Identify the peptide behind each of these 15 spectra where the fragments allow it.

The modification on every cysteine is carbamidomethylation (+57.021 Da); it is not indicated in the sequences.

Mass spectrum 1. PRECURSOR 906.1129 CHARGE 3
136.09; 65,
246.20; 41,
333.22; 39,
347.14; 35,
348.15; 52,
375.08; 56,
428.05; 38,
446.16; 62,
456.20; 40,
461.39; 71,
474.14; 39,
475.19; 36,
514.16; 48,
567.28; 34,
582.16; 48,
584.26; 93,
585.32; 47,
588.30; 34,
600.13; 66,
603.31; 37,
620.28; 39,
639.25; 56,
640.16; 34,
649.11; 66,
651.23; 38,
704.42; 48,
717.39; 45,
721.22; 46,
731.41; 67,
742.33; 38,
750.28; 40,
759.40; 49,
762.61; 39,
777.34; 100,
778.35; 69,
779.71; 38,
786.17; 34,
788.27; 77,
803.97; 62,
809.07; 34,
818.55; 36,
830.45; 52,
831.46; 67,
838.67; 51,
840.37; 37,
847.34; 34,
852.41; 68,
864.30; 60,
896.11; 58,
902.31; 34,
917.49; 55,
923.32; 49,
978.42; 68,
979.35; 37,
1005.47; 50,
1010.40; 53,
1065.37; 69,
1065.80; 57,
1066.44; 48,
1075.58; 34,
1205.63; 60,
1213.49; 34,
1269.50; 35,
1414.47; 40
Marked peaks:
mz,ion
777.34,y9
461.39,y5
1065.37,y12
978.42,y11
731.41,b6
136.09,imm Y
864.30,y10
375.08,b3
830.45,b7
838.67,y18(2+)
246.20,y2
333.22,y3
603.31,b5
979.35,y11 M+1
1269.50,y14
347.14,a3
Call: VFKLDQVPGGYVGSGFSNSGGSN[+0.9840]GASVK 85%

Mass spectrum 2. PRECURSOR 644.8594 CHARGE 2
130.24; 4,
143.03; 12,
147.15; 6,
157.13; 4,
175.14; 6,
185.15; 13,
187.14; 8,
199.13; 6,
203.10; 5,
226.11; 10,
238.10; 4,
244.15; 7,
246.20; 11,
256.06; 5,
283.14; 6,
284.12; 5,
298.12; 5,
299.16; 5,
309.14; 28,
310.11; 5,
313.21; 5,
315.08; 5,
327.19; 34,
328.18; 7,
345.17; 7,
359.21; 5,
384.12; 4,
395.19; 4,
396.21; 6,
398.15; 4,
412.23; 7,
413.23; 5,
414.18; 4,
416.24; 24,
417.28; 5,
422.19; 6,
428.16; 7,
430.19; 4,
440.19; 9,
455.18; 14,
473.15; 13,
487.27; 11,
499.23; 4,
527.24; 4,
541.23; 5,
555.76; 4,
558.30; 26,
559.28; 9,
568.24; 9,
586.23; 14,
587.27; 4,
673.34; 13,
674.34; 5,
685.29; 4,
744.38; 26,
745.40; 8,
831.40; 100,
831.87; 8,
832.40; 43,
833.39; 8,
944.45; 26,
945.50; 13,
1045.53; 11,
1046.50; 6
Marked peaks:
mz,ion
831.40,y9
327.19,b4-18
558.30,y6
944.45,y10
744.38,y8
416.24,y4
945.50,y10 M+1
673.34,y7
143.03,b2
487.27,y5
1045.53,y11
246.20,y2
226.11,b3-18
440.19,b5-18
559.28,y6 M+1
745.40,y8 M+1
244.15,b3
345.17,b4
147.15,y1
1046.50,y11 M+1
674.34,y7 M+1
359.21,y3
417.28,y4 M+1
541.23,y6-17
398.15,y4-18
527.24,b6-18
430.19,a5
Call: AATTISAN[+0.9840]AAGIVK 98%

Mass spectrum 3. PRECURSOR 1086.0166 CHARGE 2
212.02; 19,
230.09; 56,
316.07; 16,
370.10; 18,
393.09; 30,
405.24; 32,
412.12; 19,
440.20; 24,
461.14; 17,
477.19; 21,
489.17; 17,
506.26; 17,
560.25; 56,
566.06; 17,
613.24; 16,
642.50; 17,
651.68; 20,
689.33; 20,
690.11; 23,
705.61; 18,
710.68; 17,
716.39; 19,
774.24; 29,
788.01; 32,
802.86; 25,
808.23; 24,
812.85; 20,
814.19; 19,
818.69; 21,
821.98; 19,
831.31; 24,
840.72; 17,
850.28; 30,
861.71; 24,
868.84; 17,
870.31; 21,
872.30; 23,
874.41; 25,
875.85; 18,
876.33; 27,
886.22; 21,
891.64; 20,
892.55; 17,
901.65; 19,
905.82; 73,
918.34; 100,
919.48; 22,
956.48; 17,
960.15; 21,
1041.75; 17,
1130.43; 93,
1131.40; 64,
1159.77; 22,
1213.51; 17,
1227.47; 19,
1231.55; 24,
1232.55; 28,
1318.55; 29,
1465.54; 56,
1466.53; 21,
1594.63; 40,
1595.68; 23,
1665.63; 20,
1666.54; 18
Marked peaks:
mz,ion
918.34,y8
1130.43,y10
1131.40,y10 M+1
230.09,b2
1465.54,y13
560.25,b5-17
1594.63,y14
405.24,y3
393.09,b3
774.24,y6
1318.55,y12
1231.55,y11
1595.68,y14 M+1
919.48,y8 M+1
1466.53,y13 M+1
689.33,b6-17
1665.63,y15
212.02,b2-18
1666.54,y15 M+1
489.17,b4-17
506.26,b4
1213.51,y11-18
Call: QTYIAEFSTPN[+0.9840]GSQQIETR 95%

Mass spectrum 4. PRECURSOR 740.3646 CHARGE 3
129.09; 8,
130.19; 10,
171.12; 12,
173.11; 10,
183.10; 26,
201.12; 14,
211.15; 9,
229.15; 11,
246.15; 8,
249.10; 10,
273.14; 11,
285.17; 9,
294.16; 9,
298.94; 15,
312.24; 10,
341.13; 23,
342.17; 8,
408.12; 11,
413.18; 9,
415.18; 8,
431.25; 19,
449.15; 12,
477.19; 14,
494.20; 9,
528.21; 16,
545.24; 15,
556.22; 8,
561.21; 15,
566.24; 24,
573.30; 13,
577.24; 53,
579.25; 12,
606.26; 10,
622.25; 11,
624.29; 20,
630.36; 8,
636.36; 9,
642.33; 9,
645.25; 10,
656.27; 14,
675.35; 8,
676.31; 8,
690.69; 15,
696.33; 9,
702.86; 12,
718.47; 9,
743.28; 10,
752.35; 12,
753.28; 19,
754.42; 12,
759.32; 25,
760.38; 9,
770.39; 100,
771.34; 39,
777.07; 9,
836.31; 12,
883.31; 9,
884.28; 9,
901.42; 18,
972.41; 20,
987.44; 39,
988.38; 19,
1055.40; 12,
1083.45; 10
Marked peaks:
mz,ion
770.39,y6
987.44,b8
771.34,y6 M+1
183.10,a2
759.32,b6
624.29,b10(2+)
972.41,y8
988.38,b8 M+1
431.25,y3
901.42,y7
528.21,y4-17
545.24,y4
656.27,y5-17
573.30,b5
752.35,y6-18
273.14,y4(2+)
312.24,b3
294.16,y2
211.15,b2
760.38,b6 M+1
413.18,y3-18
556.22,b5-17
129.09,y1-18
Call: PITFNWLDLM[+15.9949]AMPQNHFK 98%

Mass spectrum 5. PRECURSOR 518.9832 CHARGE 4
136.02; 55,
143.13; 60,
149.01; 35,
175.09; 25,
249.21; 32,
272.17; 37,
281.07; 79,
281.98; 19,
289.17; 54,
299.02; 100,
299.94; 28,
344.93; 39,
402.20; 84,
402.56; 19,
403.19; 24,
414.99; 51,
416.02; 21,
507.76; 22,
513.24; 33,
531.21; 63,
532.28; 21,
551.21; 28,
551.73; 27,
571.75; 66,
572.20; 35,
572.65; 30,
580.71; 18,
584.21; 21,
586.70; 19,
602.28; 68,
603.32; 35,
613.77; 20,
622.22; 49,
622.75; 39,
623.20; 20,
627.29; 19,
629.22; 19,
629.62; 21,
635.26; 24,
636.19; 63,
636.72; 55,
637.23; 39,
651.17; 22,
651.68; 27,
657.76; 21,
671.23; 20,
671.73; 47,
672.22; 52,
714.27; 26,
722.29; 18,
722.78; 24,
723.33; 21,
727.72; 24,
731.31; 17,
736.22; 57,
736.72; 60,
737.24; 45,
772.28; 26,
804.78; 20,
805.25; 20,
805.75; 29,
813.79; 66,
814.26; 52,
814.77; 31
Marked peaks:
mz,ion
402.20,y3
602.28,y5
813.79,y14(2+)
571.75,b10(2+)
636.19,b11(2+)
531.21,y4
143.13,a2
736.72,b13(2+)
136.02,imm Y
289.17,y2
672.22,b12(2+)
814.26,b7
603.32,y5 M+1
714.27,y6-17 or y12(2+)
772.28,b14(2+)
175.09,y1
507.76,b9(2+)
532.28,y4 M+1
627.29,b11-18(2+)
731.31,y6
Call: AVYIAEEAEQEAEAEINR and a calcium ion in place of two protons (+37.947 Da), position not fixed by the fragments 90%

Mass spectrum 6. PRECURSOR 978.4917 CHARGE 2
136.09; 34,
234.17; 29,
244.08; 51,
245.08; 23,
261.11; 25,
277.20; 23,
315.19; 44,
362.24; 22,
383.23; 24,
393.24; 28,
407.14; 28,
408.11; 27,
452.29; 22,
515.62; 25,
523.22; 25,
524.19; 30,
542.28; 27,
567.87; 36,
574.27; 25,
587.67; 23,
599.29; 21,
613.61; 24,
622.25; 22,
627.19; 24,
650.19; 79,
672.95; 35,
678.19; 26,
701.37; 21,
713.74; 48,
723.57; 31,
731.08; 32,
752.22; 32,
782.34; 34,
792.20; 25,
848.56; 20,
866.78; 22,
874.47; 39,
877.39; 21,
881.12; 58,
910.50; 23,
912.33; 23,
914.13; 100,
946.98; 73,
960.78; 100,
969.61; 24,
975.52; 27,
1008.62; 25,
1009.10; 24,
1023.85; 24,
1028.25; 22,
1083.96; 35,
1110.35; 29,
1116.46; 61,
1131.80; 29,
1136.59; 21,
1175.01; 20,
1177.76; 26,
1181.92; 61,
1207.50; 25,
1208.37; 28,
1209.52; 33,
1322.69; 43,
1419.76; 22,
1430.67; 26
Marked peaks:
mz,ion
244.08,b3
315.19,a4
1322.69,y13
136.09,imm Y
782.34,y8
1110.35,y11
234.17,y2
523.22,y5
1207.50,y12
969.61,precursor-18(2+)
452.29,y4
877.39,y9-18
Call: VSGVYAGDPSQLSATAAFSK 80%

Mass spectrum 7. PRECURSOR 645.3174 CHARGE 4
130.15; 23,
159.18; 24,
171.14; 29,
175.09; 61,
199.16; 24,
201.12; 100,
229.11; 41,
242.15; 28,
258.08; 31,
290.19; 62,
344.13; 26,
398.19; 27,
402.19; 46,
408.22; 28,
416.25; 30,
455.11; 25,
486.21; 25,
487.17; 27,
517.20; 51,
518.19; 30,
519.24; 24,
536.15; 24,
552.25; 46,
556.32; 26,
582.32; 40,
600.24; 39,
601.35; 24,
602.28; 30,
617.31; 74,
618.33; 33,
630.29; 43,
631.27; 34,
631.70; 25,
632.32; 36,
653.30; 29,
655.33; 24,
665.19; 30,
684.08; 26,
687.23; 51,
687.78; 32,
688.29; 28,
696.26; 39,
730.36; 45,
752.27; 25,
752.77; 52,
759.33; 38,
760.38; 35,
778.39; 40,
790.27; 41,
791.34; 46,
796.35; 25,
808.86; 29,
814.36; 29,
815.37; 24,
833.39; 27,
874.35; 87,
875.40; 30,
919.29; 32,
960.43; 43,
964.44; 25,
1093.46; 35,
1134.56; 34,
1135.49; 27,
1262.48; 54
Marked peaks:
mz,ion
617.31,b6
290.19,y2
175.09,y1
1262.48,y10
752.77,y12(2+)
552.25,y4
730.36,b7
960.43,b9
790.27,y6
600.24,b6-17
696.26,y11(2+)
618.33,b6 M+1
919.29,y7
416.25,b4
653.30,y5
808.86,y13(2+)
814.36,b8-17
398.19,b4-18
631.70,y10(2+)
486.21,b5-17
199.16,b2-17
Call: KSSISNITELLQDDLEHTFDDR selected as M+2 95%

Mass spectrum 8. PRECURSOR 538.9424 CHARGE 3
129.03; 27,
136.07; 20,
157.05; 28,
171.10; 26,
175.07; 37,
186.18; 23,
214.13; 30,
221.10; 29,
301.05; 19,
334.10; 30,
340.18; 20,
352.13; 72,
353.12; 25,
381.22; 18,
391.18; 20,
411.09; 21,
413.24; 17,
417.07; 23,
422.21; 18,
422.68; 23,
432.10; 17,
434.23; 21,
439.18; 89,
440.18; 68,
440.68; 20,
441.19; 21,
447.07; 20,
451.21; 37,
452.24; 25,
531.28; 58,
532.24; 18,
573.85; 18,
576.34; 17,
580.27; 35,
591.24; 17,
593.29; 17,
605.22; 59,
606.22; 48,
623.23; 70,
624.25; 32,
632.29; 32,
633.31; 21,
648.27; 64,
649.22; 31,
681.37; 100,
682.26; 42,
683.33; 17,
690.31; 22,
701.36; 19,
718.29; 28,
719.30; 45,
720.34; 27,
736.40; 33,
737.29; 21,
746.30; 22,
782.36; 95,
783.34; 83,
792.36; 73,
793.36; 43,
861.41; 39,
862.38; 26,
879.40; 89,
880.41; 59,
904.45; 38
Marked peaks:
mz,ion
681.37,y5
782.36,y6
439.18,b4
879.40,y7
352.13,b3
623.23,b6
605.22,b6-18
880.41,y7 M+1
682.26,y5 M+1
451.21,y3
175.07,y1
580.27,y4
736.40,b7
624.25,b6 M+1
632.29,y11(2+)
334.10,b3-18
157.05,y1-18
718.29,b7-18
353.12,b3 M+1
417.07,b8(2+)
434.23,y3-17
136.07,imm Y
440.68,y7(2+)
701.36,y12(2+)
573.85,b11-18(2+)
Call: DVHSPSIPTTEYLR 99%

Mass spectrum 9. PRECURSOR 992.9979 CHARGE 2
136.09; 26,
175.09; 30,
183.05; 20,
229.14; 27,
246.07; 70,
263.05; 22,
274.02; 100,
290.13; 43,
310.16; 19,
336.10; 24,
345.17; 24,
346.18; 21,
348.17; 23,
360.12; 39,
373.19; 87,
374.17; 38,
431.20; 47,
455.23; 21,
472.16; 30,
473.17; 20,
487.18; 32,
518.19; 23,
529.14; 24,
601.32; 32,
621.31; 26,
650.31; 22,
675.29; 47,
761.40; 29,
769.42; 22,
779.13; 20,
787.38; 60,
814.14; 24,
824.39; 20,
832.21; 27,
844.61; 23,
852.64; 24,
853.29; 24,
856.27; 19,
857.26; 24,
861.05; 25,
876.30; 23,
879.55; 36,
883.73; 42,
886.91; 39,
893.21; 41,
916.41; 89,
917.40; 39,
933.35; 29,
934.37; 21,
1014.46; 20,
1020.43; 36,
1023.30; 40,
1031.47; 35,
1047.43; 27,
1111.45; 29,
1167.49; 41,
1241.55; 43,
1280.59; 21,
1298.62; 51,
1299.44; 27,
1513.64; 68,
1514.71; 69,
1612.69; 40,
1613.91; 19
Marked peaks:
mz,ion
274.02,b2
916.41,y8
373.19,b3
246.07,a2
1514.71,y15 M+1
1513.64,y15
787.38,y7
1298.62,y12
431.20,y4
1241.55,y11
1612.69,y16
917.40,y8 M+1
360.12,y3
1031.47,y9
601.32,y6
175.09,y1
472.16,b4
1299.44,y12 M+1
621.31,y11(2+)
345.17,a3
529.14,b5
650.31,y12(2+)
769.42,y7-18
455.23,b4-17
1280.59,y12-18
1014.46,y9-17
856.27,y17(2+)
Call: CLVVGGTGPLDEWGIAGQR 99%

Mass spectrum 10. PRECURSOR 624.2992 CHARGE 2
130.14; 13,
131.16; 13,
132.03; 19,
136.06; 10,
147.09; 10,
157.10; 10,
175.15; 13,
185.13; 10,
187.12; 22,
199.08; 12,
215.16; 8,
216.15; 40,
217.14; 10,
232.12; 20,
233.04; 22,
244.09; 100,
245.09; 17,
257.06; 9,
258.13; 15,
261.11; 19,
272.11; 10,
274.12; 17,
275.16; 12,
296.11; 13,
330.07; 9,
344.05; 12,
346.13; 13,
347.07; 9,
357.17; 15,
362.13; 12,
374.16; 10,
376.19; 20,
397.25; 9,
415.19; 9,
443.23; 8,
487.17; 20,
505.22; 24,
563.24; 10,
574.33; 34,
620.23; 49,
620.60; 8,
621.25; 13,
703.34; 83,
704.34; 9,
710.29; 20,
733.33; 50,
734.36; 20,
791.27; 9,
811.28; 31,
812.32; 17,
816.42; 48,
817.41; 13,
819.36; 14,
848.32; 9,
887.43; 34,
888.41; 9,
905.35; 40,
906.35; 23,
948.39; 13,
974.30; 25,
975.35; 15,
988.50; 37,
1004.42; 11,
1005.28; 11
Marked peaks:
mz,ion
244.09,b2
733.33,y6
620.23,y5
905.35,y8
216.15,a2
505.22,y4
906.35,y8 M+1
376.19,y3
734.36,y6 M+1
487.17,y4-18 or a5
258.13,y2-17
275.16,y2
1004.42,y9
147.09,y1
848.32,y7
Call: GWVGDIN[+0.9840]ETQK 99%

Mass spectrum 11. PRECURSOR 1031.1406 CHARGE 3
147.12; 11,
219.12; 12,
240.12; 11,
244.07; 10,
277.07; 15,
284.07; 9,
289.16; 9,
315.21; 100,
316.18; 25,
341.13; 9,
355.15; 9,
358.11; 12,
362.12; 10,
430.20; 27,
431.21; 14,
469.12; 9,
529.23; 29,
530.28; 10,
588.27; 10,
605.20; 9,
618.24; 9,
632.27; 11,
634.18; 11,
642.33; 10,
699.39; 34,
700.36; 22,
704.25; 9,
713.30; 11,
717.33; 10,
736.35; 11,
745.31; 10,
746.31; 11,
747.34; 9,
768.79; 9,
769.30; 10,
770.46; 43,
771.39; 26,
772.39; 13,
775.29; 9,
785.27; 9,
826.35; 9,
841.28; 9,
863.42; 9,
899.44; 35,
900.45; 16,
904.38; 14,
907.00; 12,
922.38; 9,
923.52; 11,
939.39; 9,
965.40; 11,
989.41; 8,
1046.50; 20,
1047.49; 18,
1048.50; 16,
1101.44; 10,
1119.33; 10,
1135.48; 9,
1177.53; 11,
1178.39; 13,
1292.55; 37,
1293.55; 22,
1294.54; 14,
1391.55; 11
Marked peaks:
mz,ion
315.21,y3
770.46,y8
1292.55,y12
899.44,y9
699.39,y7
529.23,y5
430.20,y4
771.39,y8 M+1
1293.55,y12 M+1
1046.50,y10
634.18,b5
147.12,y1
240.12,b2-18
1177.53,y11
1391.55,y13
530.28,y5 M+1
717.33,b6-18
642.33,y6
775.29,b7-17
355.15,b3-18
939.39,b8
922.38,b8-17
Call: EKDFNTGFN[+0.9840]AANNEFVDMFEAGIVDPAK 35%; EKDFNTGFNAAN[+0.9840]NEFVDMFEAGIVDPAK 20%; EKDFNTGFNAANN[+0.9840]EFVDMFEAGIVDPAK 15%; EKDFN[+0.9840]TGFNAANNEFVDMFEAGIVDPAK 15%

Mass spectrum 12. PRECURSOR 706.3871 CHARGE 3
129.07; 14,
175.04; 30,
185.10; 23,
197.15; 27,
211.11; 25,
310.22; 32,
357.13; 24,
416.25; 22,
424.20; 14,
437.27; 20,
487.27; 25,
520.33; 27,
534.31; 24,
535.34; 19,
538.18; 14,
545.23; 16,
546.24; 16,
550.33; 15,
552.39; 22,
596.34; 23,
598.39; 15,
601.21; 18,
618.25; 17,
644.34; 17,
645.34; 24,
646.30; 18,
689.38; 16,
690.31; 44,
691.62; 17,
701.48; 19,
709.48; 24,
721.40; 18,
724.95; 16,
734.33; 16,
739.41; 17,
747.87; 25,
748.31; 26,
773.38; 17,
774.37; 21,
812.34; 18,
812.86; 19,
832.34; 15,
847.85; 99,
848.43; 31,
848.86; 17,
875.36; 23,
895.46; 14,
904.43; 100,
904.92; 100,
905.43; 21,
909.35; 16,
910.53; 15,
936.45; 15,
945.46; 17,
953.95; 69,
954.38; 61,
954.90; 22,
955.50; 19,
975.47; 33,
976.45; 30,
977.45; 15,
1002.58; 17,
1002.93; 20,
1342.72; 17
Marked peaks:
mz,ion
904.92,y16(2+)
847.85,y15(2+)
953.95,y17(2+)
975.47,y8
310.22,b3
175.04,y1
748.31,y13(2+)
211.11,b2
416.25,y3
1002.93,y18(2+)
812.86,y14(2+)
773.38,y6
644.34,y5
545.23,y4
Call: LPVIAEDLGVITTEVEQLR, carrying a sodium ion in place of a proton (+21.982 Da) at an undetermined site 90%

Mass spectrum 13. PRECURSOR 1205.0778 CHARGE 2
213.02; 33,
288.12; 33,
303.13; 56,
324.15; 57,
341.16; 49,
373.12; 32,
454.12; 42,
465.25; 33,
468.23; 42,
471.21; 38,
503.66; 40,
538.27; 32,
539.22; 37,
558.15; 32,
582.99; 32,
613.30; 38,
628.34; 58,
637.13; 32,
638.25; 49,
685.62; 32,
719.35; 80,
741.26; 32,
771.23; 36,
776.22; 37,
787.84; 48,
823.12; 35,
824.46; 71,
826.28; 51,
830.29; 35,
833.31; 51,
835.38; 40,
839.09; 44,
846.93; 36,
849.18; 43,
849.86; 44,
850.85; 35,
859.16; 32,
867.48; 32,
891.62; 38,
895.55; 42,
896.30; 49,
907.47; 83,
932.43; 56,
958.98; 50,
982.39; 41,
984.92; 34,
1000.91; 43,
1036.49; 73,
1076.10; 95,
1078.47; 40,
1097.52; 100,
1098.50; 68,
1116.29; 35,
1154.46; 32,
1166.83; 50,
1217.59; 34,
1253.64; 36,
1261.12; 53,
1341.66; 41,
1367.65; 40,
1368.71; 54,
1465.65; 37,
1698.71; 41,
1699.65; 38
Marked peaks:
mz,ion
1097.52,b10
824.46,b7
1098.50,b10 M+1
628.34,b5
826.28,y7
895.55,b8
454.12,b4-18
1698.71,b16
982.39,b9
1367.65,b13
1699.65,b16 M+1
1253.64,b12
1154.46,b11
Call: ILMNRPVASN[+0.9840]GVNSEDLM[+15.9949]GFLD 80%

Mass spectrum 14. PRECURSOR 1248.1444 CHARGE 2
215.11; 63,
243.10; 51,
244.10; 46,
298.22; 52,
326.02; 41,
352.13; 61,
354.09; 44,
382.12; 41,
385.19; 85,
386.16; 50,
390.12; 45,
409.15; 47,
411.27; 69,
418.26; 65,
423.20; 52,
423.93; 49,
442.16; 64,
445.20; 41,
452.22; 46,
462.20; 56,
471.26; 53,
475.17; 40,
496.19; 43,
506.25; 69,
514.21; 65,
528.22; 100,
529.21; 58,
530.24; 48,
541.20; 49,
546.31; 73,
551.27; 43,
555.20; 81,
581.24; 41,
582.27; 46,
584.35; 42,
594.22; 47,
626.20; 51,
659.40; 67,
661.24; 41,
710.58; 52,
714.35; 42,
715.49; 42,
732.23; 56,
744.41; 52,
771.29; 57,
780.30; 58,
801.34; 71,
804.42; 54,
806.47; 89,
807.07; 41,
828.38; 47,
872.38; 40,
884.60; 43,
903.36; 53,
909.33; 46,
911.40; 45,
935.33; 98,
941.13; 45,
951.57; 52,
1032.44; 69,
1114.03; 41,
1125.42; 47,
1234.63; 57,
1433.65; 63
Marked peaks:
mz,ion
806.47,y7
555.20,b5-18
546.31,y5
801.34,b7-18
659.40,y6
418.26,y4
215.11,a2
1433.65,y13
1234.63,y11
243.10,b2
445.20,b4
Call: LESDQVFNQQASLVEFIQTGIK selected as M+1 90%

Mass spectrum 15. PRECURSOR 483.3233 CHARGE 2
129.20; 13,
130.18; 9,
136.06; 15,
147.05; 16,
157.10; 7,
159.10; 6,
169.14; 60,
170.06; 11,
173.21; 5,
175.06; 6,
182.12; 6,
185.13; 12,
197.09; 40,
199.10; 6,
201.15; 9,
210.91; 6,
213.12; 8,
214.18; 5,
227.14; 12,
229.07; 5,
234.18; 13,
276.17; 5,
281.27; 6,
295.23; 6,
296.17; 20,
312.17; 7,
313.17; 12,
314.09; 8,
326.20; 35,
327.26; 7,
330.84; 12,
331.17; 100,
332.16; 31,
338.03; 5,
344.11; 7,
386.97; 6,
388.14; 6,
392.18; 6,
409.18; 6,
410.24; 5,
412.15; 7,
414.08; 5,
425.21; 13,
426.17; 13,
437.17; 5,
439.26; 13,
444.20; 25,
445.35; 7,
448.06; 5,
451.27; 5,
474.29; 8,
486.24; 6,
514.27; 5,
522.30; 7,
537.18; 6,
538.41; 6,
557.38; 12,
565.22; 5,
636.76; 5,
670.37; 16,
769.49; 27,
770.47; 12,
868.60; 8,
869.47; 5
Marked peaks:
mz,ion
331.17,y3
169.14,a2
197.09,b2
769.49,y7
444.20,y4
296.17,b3
147.05,y1
670.37,y6
234.18,y2
313.17,y3-18
557.38,y5
770.47,y7 M+1
868.60,y8
474.29,precursor-18(2+)
445.35,y4 M+1
522.30,b5
409.18,b4
869.47,y8 M+1
Call: PVVILLPSK 99%

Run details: The sample derives from Trichodesmium erythraeum IMS101. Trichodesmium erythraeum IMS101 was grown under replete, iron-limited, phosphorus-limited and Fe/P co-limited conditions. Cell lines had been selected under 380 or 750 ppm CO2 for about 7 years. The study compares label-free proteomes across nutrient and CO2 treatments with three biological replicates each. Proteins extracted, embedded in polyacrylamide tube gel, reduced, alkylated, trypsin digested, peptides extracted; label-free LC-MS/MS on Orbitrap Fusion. Sample details: strain: IMS101. Enzymatic digestion was performed using trypsin. The experiment used Orbitrap Fusion as its mass spectrometer. Expect fragment mass errors of up to 0.5 m/z.